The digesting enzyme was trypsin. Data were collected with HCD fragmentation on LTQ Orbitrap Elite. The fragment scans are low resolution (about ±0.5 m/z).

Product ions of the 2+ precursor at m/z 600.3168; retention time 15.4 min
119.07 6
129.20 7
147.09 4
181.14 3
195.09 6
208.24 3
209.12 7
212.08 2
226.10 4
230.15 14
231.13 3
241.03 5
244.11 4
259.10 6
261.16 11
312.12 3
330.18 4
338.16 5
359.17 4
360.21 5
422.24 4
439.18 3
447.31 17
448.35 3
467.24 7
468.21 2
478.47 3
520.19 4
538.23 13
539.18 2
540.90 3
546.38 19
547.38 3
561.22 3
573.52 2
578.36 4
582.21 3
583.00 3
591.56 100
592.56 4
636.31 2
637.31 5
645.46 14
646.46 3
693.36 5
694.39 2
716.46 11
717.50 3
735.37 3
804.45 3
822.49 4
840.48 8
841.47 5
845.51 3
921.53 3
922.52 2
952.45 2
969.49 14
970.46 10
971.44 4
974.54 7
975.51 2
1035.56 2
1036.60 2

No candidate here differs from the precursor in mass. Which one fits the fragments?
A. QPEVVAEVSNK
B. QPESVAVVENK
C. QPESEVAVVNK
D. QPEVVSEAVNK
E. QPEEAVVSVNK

QPEEAVVSVNK, candidate E. Number of matched b and y ions: 6 for A, 7 for B, 7 for C, 7 for D and 12 for E.

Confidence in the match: 0.99
Annotated peaks: y1 +K = 147.09; y2 +N = 261.16; y3 +V = 360.21; y4 +S = 447.31; y5 +V = 546.38; y6 +V = 645.46; y7 +A = 716.46; y8 +E = 845.51; y9 +E = 974.54; b2 +QP = 226.10; b8 = 840.48; y1-H2O = 129.20; b2-H2O = 208.24; b2-NH3 = 209.12; b3-NH3 = 338.16; b4-NH3 = 467.24; b5-NH3 = 538.23; b6-H2O = 636.31; b6-NH3 = 637.31; b7-H2O = 735.37; b8-H2O = 822.49; b9-H2O = 921.53; b10-H2O = 1035.56; precursor-H2O²⁺ = 591.56; y4 13C = 448.35; b4-NH3 13C = 468.21; b5-NH3 13C = 539.18; y5 13C = 547.38; y6 13C = 646.46; y7 13C = 717.50; b8 13C = 841.47; y9 13C = 975.51